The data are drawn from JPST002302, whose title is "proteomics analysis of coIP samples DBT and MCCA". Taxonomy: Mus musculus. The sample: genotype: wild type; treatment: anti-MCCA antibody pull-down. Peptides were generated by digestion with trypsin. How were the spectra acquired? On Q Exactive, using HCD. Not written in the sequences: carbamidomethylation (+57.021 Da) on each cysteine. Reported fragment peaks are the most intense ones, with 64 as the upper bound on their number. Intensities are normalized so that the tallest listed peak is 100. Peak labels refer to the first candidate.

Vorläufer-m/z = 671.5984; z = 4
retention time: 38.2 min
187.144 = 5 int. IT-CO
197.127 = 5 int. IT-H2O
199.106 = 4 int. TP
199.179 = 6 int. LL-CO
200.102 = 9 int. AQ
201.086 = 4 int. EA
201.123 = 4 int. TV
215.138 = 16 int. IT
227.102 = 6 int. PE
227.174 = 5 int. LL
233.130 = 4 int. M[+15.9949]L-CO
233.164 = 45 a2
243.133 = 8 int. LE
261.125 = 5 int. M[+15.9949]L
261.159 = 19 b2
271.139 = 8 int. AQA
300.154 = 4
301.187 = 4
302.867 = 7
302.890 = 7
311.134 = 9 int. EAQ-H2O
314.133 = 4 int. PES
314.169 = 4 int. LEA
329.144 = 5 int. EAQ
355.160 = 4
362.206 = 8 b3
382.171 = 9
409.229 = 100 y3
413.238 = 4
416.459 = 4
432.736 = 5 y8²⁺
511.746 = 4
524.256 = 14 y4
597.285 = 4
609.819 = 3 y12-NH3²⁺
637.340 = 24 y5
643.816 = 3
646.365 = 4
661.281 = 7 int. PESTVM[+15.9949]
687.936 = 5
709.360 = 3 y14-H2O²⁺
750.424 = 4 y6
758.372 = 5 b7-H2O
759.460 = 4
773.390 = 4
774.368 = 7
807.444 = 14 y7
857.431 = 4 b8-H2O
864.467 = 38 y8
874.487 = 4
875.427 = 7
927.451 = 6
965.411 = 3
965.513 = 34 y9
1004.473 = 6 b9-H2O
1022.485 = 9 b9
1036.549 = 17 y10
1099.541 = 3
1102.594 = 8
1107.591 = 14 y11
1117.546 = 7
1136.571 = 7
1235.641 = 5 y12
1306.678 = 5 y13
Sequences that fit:
- FITPESTVM[+15.9949]LLEAQAATGGIIDPHR (99%)
Chemical formula: C118H191N31O38S; Intensity explained: 80%; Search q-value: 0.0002; Taxon: Mus musculus